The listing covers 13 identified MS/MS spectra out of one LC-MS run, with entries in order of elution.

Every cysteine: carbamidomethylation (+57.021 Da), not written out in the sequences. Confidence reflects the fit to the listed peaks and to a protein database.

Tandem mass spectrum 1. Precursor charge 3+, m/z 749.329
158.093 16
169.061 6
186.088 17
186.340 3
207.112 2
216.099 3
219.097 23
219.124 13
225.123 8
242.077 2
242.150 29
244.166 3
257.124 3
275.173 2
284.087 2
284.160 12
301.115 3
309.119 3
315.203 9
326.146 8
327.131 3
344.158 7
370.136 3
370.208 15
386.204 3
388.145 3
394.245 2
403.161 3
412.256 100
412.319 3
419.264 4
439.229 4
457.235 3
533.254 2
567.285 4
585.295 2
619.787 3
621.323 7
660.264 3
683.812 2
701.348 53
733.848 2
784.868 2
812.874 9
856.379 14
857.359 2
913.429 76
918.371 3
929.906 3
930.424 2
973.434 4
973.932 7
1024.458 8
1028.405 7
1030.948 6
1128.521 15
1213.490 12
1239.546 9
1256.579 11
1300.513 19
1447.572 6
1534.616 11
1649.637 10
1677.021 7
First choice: NADSFSGGAGSSHGESRDDPPAK
Confidence in the match: 90%
Runners-up: none found
Calculated monoisotopic mass: 2244.9632 Da
Bonds covered: 7 of 22
Ion assignments:
158.093 16 a2
169.061 6 b2-NH3
186.088 17 b2
186.340 3 none
207.112 2 none
216.099 3 internal-AGS
219.097 23 none
219.124 13 none
225.123 8 none
242.077 2 none
242.150 29 none
244.166 3 none
257.124 3 none
275.173 2 none
284.087 2 b3-NH3
284.160 12 none
301.115 3 b3
309.119 3 none
315.203 9 y3
326.146 8 none
327.131 3 none
344.158 7 none
370.136 3 b4-H2O
370.208 15 none
386.204 3 none
388.145 3 b4
394.245 2 y4-H2O
403.161 3 none
412.256 100 y4
412.319 3 none
419.264 4 none
439.229 4 none
457.235 3 none
533.254 2 none
567.285 4 none
585.295 2 none
619.787 3 none
621.323 7 none
660.264 3 none
683.812 2 none
701.348 53 none
733.848 2 none
784.868 2 none
812.874 9 y17 2+
856.379 14 y18 2+
857.359 2 none
913.429 76 none
918.371 3 none
929.906 3 none
930.424 2 none
973.434 4 y20 2+
973.932 7 y20 2+ M+1
1024.458 8 none
1028.405 7 none
1030.948 6 y21 2+
1128.521 15 none
1213.490 12 none
1239.546 9 none
1256.579 11 none
1300.513 19 none
1447.572 6 none
1534.616 11 none
1649.637 10 none
1677.021 7 none
Likely co-fragmented peptide: LQQSQPDPAEEQK (2+, m/z 749.36): 242.150: b2; 275.173: y2; 370.208: b3; 533.254: y4; 585.295: b5; 701.348: y6; 913.429: y8; 1128.521: y10; 1256.579: y11

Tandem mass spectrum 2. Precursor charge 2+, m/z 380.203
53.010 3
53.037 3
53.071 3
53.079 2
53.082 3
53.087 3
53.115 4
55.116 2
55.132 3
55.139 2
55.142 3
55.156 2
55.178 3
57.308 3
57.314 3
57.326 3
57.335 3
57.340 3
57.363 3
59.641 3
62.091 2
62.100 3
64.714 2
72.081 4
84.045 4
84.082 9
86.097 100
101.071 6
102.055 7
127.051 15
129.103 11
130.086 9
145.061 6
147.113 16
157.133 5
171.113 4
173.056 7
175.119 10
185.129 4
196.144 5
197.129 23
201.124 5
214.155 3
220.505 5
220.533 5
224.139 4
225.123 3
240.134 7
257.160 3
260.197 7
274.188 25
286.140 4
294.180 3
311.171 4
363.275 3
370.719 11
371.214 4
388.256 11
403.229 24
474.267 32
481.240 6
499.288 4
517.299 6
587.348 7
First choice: GDLAEVR
Confidence in the match: 98%
Runners-up: none found
Calculated monoisotopic mass: 758.3923 Da
Bonds covered: 5 of 6
Ion assignments:
53.010 3 none
53.037 3 none
53.071 3 none
53.079 2 none
53.082 3 none
53.087 3 none
53.115 4 none
55.116 2 none
55.132 3 none
55.139 2 none
55.142 3 none
55.156 2 none
55.178 3 none
57.308 3 none
57.314 3 none
57.326 3 none
57.335 3 none
57.340 3 none
57.363 3 none
59.641 3 none
62.091 2 none
62.100 3 none
64.714 2 none
72.081 4 immonium V
84.045 4 immonium E-H2O
84.082 9 none
86.097 100 immonium L/I
101.071 6 none
102.055 7 immonium E
127.051 15 none
129.103 11 none
130.086 9 none
145.061 6 a2
147.113 16 none
157.133 5 internal-LA-CO
171.113 4 none
173.056 7 b2
175.119 10 y1
185.129 4 internal-LA
196.144 5 none
197.129 23 none
201.124 5 none
214.155 3 none
220.505 5 none
220.533 5 none
224.139 4 none
225.123 3 none
240.134 7 none
257.160 3 y2-NH3
260.197 7 none
274.188 25 y2
286.140 4 b3
294.180 3 y5 2+
311.171 4 none
363.275 3 none
370.719 11 none
371.214 4 none
388.256 11 none
403.229 24 y3
474.267 32 y4
481.240 6 none
499.288 4 none
517.299 6 none
587.348 7 y5

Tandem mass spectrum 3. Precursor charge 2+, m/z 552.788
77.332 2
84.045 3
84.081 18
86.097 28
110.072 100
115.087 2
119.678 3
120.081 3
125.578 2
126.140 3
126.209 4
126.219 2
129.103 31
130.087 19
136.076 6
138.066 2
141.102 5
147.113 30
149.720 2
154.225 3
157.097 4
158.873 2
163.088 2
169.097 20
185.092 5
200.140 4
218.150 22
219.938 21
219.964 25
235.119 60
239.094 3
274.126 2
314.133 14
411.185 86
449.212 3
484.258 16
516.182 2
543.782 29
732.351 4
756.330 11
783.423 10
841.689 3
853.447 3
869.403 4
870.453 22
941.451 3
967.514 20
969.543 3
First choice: HPSYTSTLAK
Confidence in the match: 99%
Runners-up: none found
Calculated monoisotopic mass: 1103.5611 Da
Bonds covered: 5 of 9
Ion assignments:
77.332 2 none
84.045 3 none
84.081 18 immonium K-NH3
86.097 28 immonium L/I
110.072 100 immonium H
115.087 2 none
119.678 3 none
120.081 3 none
125.578 2 none
126.140 3 none
126.209 4 none
126.219 2 none
129.103 31 y1-H2O
130.087 19 y1-NH3
136.076 6 immonium Y
138.066 2 none
141.102 5 none
147.113 30 y1
149.720 2 none
154.225 3 none
157.097 4 internal-PS-CO
158.873 2 none
163.088 2 none
169.097 20 none
185.092 5 internal-PS
200.140 4 y2-H2O
218.150 22 y2
219.938 21 none
219.964 25 none
235.119 60 b2
239.094 3 none
274.126 2 none
314.133 14 none
411.185 86 none
449.212 3 none
484.258 16 y9 2+
516.182 2 none
543.782 29 prec-H2O 2+
732.351 4 none
756.330 11 b7-H2O
783.423 10 y7
841.689 3 none
853.447 3 none
869.403 4 none
870.453 22 y8
941.451 3 none
967.514 20 y9
969.543 3 none

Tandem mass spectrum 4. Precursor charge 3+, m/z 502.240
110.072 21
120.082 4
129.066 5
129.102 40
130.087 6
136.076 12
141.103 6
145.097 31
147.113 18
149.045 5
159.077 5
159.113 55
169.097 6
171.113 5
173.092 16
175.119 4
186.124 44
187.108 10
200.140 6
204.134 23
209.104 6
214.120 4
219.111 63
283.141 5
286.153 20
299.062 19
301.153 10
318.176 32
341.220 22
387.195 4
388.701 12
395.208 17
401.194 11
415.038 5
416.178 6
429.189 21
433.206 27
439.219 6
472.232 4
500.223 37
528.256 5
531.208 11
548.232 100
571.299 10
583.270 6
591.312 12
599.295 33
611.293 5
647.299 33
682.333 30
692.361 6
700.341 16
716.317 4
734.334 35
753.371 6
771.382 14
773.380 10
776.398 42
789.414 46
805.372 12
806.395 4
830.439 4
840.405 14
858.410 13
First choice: AGYHAVTASVDDNGK
Confidence in the match: 99%
Runners-up: none found
Calculated monoisotopic mass: 1503.6954 Da
Bonds covered: 12 of 14
Ion assignments:
110.072 21 immonium H
120.082 4 none
129.066 5 b2
129.102 40 y1-H2O
130.087 6 y1-NH3
136.076 12 immonium Y
141.103 6 none
145.097 31 internal-TA-CO
147.113 18 y1
149.045 5 none
159.077 5 internal-AS
159.113 55 none
169.097 6 none
171.113 5 internal-AV
173.092 16 internal-TA
175.119 4 none
186.124 44 y2-H2O
187.108 10 y2-NH3
200.140 6 none
204.134 23 y2
209.104 6 internal-HA
214.120 4 none
219.111 63 none
283.141 5 none
286.153 20 none
299.062 19 none
301.153 10 y3-NH3
318.176 32 y3
341.220 22 none
387.195 4 none
388.701 12 none
395.208 17 none
401.194 11 a4
415.038 5 none
416.178 6 y4-NH3
429.189 21 b4
433.206 27 y4
439.219 6 none
472.232 4 a5
500.223 37 b5
528.256 5 none
531.208 11 y5-NH3
548.232 100 y5
571.299 10 a6
583.270 6 none
591.312 12 none
599.295 33 b6
611.293 5 none
647.299 33 y6
682.333 30 b7-H2O
692.361 6 none
700.341 16 b7
716.317 4 y7-H2O
734.334 35 y7
753.371 6 b8-H2O
771.382 14 b8
773.380 10 none
776.398 42 none
789.414 46 none
805.372 12 y8
806.395 4 none
830.439 4 none
840.405 14 b9-H2O
858.410 13 b9

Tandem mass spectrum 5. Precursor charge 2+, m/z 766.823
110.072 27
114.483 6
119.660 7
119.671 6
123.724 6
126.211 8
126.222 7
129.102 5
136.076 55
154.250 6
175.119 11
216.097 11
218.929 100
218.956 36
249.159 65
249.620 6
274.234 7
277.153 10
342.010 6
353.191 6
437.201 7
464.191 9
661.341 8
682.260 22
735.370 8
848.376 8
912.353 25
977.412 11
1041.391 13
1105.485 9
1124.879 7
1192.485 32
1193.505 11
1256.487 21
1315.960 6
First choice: IYSGAETEAM[Oxidation]CER
Confidence in the match: 99%
Runners-up: none found
Calculated monoisotopic mass: 1531.6283 Da
Bonds covered: 6 of 12
Ion assignments:
110.072 27 none
114.483 6 none
119.660 7 none
119.671 6 none
123.724 6 none
126.211 8 none
126.222 7 none
129.102 5 none
136.076 55 immonium Y
154.250 6 none
175.119 11 y1
216.097 11 internal-SGA
218.929 100 none
218.956 36 none
249.159 65 a2
249.620 6 none
274.234 7 none
277.153 10 b2
342.010 6 none
353.191 6 none
437.201 7 none
464.191 9 y3
661.341 8 none
682.260 22 y5
735.370 8 none
848.376 8 none
912.353 25 y7
977.412 11 none
1041.391 13 y8
1105.485 9 none
1124.879 7 none
1192.485 32 y11-CH4SO
1193.505 11 none
1256.487 21 y11
1315.960 6 none

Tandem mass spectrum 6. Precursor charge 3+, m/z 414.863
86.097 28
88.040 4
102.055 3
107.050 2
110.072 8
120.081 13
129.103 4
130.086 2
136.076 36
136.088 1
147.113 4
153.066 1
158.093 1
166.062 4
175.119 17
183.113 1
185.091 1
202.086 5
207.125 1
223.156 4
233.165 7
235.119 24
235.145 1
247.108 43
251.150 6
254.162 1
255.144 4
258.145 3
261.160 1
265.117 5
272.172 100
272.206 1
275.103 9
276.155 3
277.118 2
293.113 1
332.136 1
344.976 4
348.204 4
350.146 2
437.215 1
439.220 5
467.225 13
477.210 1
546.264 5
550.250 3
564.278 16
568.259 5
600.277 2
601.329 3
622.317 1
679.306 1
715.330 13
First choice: EYDPHITDPR
Confidence in the match: 90%
Runners-up: none found
Calculated monoisotopic mass: 1241.5677 Da
Bonds covered: 4 of 9
Ion assignments:
86.097 28 immonium L/I
88.040 4 immonium D
102.055 3 a1
107.050 2 none
110.072 8 immonium H
120.081 13 none
129.103 4 none
130.086 2 none
136.076 36 immonium Y
136.088 1 none
147.113 4 none
153.066 1 none
158.093 1 y1-NH3
166.062 4 none
175.119 17 y1
183.113 1 none
185.091 1 none
202.086 5 none
207.125 1 internal-PH-CO
223.156 4 internal-HI-CO
233.165 7 none
235.119 24 internal-PH
235.145 1 none
247.108 43 none
251.150 6 internal-HI
254.162 1 y2-H2O
255.144 4 y2-NH3
258.145 3 none
261.160 1 none
265.117 5 a2
272.172 100 y2
272.206 1 none
275.103 9 b2-H2O
276.155 3 none
277.118 2 none
293.113 1 b2
332.136 1 none
344.976 4 none
348.204 4 internal-PHI
350.146 2 internal-DPH
437.215 1 none
439.220 5 none
467.225 13 y8-NH3 2+
477.210 1 b8-H2O 2+
546.264 5 none
550.250 3 none
564.278 16 internal-PHITD
568.259 5 none
600.277 2 none
601.329 3 y5
622.317 1 none
679.306 1 none
715.330 13 none

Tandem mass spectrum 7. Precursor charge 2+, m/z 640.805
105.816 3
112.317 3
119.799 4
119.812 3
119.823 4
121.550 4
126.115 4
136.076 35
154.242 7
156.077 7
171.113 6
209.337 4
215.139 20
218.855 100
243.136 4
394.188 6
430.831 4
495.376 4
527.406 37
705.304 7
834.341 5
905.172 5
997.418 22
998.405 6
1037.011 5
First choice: IGIYEGDQEEK
Confidence in the match: 90%
Runners-up: none found
Calculated monoisotopic mass: 1279.5932 Da
Bonds covered: 4 of 10
Ion assignments:
105.816 3 none
112.317 3 none
119.799 4 none
119.812 3 none
119.823 4 none
121.550 4 none
126.115 4 none
136.076 35 immonium Y
154.242 7 none
156.077 7 none
171.113 6 b2
209.337 4 none
215.139 20 none
218.855 100 none
243.136 4 none
394.188 6 none
430.831 4 none
495.376 4 none
527.406 37 none
705.304 7 y6
834.341 5 y7
905.172 5 none
997.418 22 y8
998.405 6 none
1037.011 5 none

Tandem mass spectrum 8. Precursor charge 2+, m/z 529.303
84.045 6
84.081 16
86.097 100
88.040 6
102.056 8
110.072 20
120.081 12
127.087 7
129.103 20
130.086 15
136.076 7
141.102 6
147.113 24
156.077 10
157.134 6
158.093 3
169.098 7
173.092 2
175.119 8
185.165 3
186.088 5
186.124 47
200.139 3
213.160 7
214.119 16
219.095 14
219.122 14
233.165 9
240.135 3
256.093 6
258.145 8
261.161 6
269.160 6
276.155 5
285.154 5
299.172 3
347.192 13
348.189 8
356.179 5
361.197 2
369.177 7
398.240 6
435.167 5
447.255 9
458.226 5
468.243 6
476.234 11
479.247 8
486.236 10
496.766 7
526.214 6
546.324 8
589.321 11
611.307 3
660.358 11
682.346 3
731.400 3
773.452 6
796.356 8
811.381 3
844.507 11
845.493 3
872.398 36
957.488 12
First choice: NVANIVVNSK
Confidence in the match: 95%
Runners-up: none found
Calculated monoisotopic mass: 1056.5928 Da
Bonds covered: 6 of 9
Ion assignments:
84.045 6 none
84.081 16 immonium K-NH3
86.097 100 immonium L/I
88.040 6 none
102.056 8 none
110.072 20 none
120.081 12 none
127.087 7 none
129.103 20 y1-H2O
130.086 15 y1-NH3
136.076 7 none
141.102 6 none
147.113 24 y1
156.077 10 none
157.134 6 none
158.093 3 none
169.098 7 none
173.092 2 none
175.119 8 none
185.165 3 none
186.088 5 none
186.124 47 a2
200.139 3 none
213.160 7 none
214.119 16 b2
219.095 14 none
219.122 14 none
233.165 9 none
240.135 3 none
256.093 6 none
258.145 8 none
261.161 6 none
269.160 6 none
276.155 5 none
285.154 5 b3
299.172 3 internal-ANI
347.192 13 none
348.189 8 y3
356.179 5 none
361.197 2 none
369.177 7 none
398.240 6 internal-VANI
435.167 5 none
447.255 9 y4
458.226 5 none
468.243 6 none
476.234 11 none
479.247 8 none
486.236 10 none
496.766 7 none
526.214 6 none
546.324 8 y5
589.321 11 none
611.307 3 none
660.358 11 none
682.346 3 none
731.400 3 none
773.452 6 y7
796.356 8 none
811.381 3 none
844.507 11 none
845.493 3 none
872.398 36 none
957.488 12 none

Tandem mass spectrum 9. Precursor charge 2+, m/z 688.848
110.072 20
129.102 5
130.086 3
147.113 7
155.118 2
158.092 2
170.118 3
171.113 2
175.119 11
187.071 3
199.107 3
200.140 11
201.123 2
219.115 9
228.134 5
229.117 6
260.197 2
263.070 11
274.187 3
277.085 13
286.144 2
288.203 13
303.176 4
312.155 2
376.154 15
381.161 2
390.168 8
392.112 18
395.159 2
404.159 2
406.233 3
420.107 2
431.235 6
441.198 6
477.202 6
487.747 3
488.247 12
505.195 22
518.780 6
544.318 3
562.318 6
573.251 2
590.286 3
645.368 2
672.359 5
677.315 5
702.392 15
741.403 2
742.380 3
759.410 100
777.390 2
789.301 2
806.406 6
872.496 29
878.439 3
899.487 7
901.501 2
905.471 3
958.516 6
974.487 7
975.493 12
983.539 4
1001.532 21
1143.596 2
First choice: IDM[Oxidation]EIGGTLQQR
Confidence in the match: 99%
Runners-up: none found
Calculated monoisotopic mass: 1375.6766 Da
Bonds covered: 10 of 11
Ion assignments:
110.072 20 none
129.102 5 none
130.086 3 none
147.113 7 none
155.118 2 none
158.092 2 y1-NH3
170.118 3 none
171.113 2 internal-IG
175.119 11 y1
187.071 3 none
199.107 3 none
200.140 11 none
201.123 2 a2
219.115 9 none
228.134 5 internal-IGG
229.117 6 b2
260.197 2 none
263.070 11 internal-DM[Oxidation]
274.187 3 none
277.085 13 internal-M[Oxidation]E
286.144 2 none
288.203 13 none
303.176 4 y2
312.155 2 b3-CH4SO
376.154 15 b3
381.161 2 none
390.168 8 internal-M[Oxidation]EI
392.112 18 internal-DM[Oxidation]E
395.159 2 none
404.159 2 none
406.233 3 none
420.107 2 none
431.235 6 y3
441.198 6 b4-CH4SO
477.202 6 a4
487.747 3 none
488.247 12 none
505.195 22 b4
518.780 6 none
544.318 3 y4
562.318 6 none
573.251 2 none
590.286 3 none
645.368 2 y5
672.359 5 none
677.315 5 none
702.392 15 y6
741.403 2 y7-H2O
742.380 3 y7-NH3
759.410 100 y7
777.390 2 none
789.301 2 none
806.406 6 none
872.496 29 y8
878.439 3 none
899.487 7 none
901.501 2 none
905.471 3 none
958.516 6 none
974.487 7 none
975.493 12 none
983.539 4 none
1001.532 21 y9
1143.596 2 none

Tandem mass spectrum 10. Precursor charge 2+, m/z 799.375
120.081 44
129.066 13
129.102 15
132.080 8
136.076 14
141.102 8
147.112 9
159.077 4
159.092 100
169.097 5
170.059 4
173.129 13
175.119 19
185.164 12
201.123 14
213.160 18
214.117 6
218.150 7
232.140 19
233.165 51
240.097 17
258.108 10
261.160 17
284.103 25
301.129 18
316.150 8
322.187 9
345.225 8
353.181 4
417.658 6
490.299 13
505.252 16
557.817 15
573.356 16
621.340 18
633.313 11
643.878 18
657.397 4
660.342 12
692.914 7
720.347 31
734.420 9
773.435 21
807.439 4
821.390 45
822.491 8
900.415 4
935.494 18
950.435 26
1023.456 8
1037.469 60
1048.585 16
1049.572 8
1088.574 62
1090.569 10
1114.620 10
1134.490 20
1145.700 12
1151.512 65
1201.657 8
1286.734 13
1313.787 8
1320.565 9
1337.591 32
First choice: FLWNSETSQCLGR
Confidence in the match: 99%
Runners-up: none found
Calculated monoisotopic mass: 1596.7355 Da
Bonds covered: 11 of 12
Ion assignments:
120.081 44 immonium F
129.066 13 none
129.102 15 none
132.080 8 none
136.076 14 none
141.102 8 none
147.112 9 none
159.077 4 none
159.092 100 immonium W
169.097 5 none
170.059 4 none
173.129 13 none
175.119 19 y1
185.164 12 none
201.123 14 none
213.160 18 none
214.117 6 none
218.150 7 none
232.140 19 y2
233.165 51 a2
240.097 17 none
258.108 10 none
261.160 17 b2
284.103 25 none
301.129 18 internal-WN
316.150 8 none
322.187 9 none
345.225 8 y3
353.181 4 none
417.658 6 none
490.299 13 none
505.252 16 y4
557.817 15 none
573.356 16 none
621.340 18 none
633.313 11 y5
643.878 18 none
657.397 4 none
660.342 12 none
692.914 7 none
720.347 31 y6
734.420 9 none
773.435 21 none
807.439 4 none
821.390 45 y7
822.491 8 none
900.415 4 none
935.494 18 none
950.435 26 y8
1023.456 8 none
1037.469 60 y9
1048.585 16 none
1049.572 8 none
1088.574 62 none
1090.569 10 none
1114.620 10 none
1134.490 20 y10-NH3
1145.700 12 none
1151.512 65 y10
1201.657 8 none
1286.734 13 none
1313.787 8 none
1320.565 9 y11-NH3
1337.591 32 y11

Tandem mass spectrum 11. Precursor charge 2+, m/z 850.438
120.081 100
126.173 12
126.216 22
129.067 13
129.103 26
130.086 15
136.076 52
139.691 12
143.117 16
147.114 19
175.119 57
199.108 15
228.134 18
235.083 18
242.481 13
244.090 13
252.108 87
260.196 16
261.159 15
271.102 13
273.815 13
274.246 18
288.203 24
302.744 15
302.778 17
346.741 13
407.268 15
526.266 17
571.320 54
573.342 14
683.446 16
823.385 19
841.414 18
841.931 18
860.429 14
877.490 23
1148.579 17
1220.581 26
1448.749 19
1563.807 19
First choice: HNSLEEINLDQFLK
Confidence in the match: 90%
Runners-up: none found
Calculated monoisotopic mass: 1698.8577 Da
Bonds covered: 5 of 13
Ion assignments:
120.081 100 immonium F
126.173 12 none
126.216 22 none
129.067 13 none
129.103 26 y1-H2O
130.086 15 y1-NH3
136.076 52 none
139.691 12 none
143.117 16 none
147.114 19 y1
175.119 57 none
199.108 15 none
228.134 18 none
235.083 18 b2-NH3
242.481 13 none
244.090 13 none
252.108 87 b2
260.196 16 y2
261.159 15 none
271.102 13 none
273.815 13 none
274.246 18 none
288.203 24 none
302.744 15 none
302.778 17 none
346.741 13 none
407.268 15 y3
526.266 17 none
571.320 54 none
573.342 14 none
683.446 16 none
823.385 19 b7
841.414 18 none
841.931 18 prec-NH3 2+
860.429 14 none
877.490 23 y7
1148.579 17 none
1220.581 26 none
1448.749 19 y12
1563.807 19 none

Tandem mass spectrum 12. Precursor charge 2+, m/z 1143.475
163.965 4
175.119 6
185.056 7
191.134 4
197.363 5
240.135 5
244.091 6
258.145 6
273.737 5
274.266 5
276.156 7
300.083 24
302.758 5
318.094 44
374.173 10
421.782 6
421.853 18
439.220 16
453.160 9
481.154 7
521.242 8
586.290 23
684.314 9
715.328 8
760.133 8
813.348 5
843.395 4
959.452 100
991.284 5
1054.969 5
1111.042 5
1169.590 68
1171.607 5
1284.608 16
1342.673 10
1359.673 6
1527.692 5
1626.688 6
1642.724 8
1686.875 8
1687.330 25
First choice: DSDYYDNEDPLPFEFYEK
Confidence in the match: 99%
Runners-up: none found
Calculated monoisotopic mass: 2284.9324 Da
Bonds covered: 11 of 17
Ion assignments:
163.965 4 none
175.119 6 none
185.056 7 b2-H2O
191.134 4 none
197.363 5 none
240.135 5 none
244.091 6 internal-NE
258.145 6 y2-H2O
273.737 5 none
274.266 5 none
276.156 7 y2
300.083 24 b3-H2O
302.758 5 none
318.094 44 b3
374.173 10 internal-PFE
421.782 6 none
421.853 18 none
439.220 16 y3
453.160 9 a4
481.154 7 b4
521.242 8 internal-PFEF
586.290 23 y4
684.314 9 none
715.328 8 y5
760.133 8 none
813.348 5 y13-NH3 2+
843.395 4 none
959.452 100 y7
991.284 5 none
1054.969 5 none
1111.042 5 none
1169.590 68 y9
1171.607 5 none
1284.608 16 y10
1342.673 10 none
1359.673 6 none
1527.692 5 y12
1626.688 6 none
1642.724 8 y13
1686.875 8 none
1687.330 25 none

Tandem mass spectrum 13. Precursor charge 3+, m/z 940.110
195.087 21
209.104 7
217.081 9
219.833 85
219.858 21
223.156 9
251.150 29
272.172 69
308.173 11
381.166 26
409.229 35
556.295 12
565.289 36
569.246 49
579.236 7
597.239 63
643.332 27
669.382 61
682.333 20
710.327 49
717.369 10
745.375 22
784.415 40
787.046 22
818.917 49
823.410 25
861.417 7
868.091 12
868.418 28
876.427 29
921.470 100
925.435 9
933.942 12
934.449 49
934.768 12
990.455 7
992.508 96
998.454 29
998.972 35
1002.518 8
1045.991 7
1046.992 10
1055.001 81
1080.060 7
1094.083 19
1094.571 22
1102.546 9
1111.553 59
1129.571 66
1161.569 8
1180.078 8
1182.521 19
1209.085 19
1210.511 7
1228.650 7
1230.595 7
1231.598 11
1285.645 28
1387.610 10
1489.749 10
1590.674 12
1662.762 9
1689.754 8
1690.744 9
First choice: TDWGHLLEDDFGFGVHAHDLFHPR
Confidence in the match: 99%
Runners-up: none found
Calculated monoisotopic mass: 2817.3048 Da
Bonds covered: 19 of 23
Ion assignments:
195.087 21 internal-GH
209.104 7 internal-HA
217.081 9 b2
219.833 85 none
219.858 21 none
223.156 9 internal-HL-CO
251.150 29 internal-HL
272.172 69 y2
308.173 11 internal-GHL
381.166 26 internal-WGH
409.229 35 y3
556.295 12 y4
565.289 36 y9 2+
569.246 49 a5
579.236 7 b5-H2O
597.239 63 b5
643.332 27 y11 2+
669.382 61 y5
682.333 20 a6
710.327 49 b6
717.369 10 none
745.375 22 y13 2+
784.415 40 y6
787.046 22 none
818.917 49 y14 2+
823.410 25 b7
861.417 7 none
868.091 12 y22 3+
868.418 28 y22 3+ M+1
876.427 29 y15 2+
921.470 100 y7
925.435 9 y16-NH3 2+
933.942 12 y16 2+
934.449 49 prec-NH3 3+
934.768 12 none
990.455 7 none
992.508 96 y8
998.454 29 y17 2+
998.972 35 none
1002.518 8 none
1045.991 7 y18-H2O 2+
1046.992 10 none
1055.001 81 y18 2+
1080.060 7 none
1094.083 19 none
1094.571 22 none
1102.546 9 y19-H2O 2+
1111.553 59 y19 2+
1129.571 66 y9
1161.569 8 none
1180.078 8 y20 2+
1182.521 19 b10
1209.085 19 none
1210.511 7 none
1228.650 7 y10
1230.595 7 none
1231.598 11 none
1285.645 28 y11
1387.610 10 none
1489.749 10 y13
1590.674 12 b14
1662.762 9 none
1689.754 8 b15
1690.744 9 b15 M+1

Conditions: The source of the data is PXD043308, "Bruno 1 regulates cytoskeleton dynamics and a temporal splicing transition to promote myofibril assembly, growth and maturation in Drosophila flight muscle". The origin of the sample is Drosophila melanogaster. The study examines how the CELF family RNA-binding protein Bruno 1 (Bru1) controls myofibril assembly, growth and maturation and a developmental splicing transition in Drosophila indirect flight muscle. Whole-proteome label-free mass spectrometry compared control (w1118) and bru1 mutant (bru1M2) flight muscle at 72 h after puparium formation and in 1-day adults, with 4 biological replicates per genotype, alongside mRNA-Seq. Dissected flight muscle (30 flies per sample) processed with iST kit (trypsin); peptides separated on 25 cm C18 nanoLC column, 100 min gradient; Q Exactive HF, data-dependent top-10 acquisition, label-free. Sample details: material: flight muscle. Protease used: trypsin. Acquired on Q Exactive HF with HCD.